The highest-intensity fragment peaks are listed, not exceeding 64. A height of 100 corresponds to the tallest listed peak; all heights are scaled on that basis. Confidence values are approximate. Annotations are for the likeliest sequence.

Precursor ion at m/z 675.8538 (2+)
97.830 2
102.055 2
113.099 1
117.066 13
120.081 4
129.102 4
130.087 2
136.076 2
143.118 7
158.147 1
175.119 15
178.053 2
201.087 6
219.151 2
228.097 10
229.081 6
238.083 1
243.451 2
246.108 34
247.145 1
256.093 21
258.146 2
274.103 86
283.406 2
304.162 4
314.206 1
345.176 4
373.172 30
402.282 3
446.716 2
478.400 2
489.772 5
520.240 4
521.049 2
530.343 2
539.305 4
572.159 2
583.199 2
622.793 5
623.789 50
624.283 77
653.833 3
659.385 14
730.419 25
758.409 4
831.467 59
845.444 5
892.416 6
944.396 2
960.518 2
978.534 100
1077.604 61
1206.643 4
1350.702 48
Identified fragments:
175.119: y1
402.282: y3
530.343: y4
659.385: y5
730.419: y6
831.467: y7
978.534: y8
489.772: y8(2+)
1077.604: y9
539.305: y9(2+)
1206.643: y10
274.103: b2
373.172: b3
520.240: b4
960.518: y8-18
256.093: b2-18
117.066: a1
246.108: a2
345.176: a3
1350.702: p
201.087: internal-AE
219.151: internal-VF-28
247.145: internal-VF
102.055: immonium E
120.081: immonium F
Candidate sequences:
#1 [Carbamidomethyl]-SEVFTAEQVKR	60%
#2 SE[Carbamidomethyl]VFTAEQVKR	25%
These differ only in where the modification sits.
Measured neutral mass: 1349.693 Da

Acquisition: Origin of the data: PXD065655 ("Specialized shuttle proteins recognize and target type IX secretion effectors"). The sample derives from Flavobacterium johnsoniae. Experimental condition: strain: CJ1827 (streptomycin-resistant derivative of ATCC 17061); material: cell lysate; medium: Casitone Yeast Extract (CYE); extract: anti-GFP co-immunoprecipitation after DSSO cross-linking. Digestion was done with trypsin. The instrument used was Q Exactive Plus. Peaks come from MaxQuant's processed lists, in which most multiply charged fragments are given as 1+.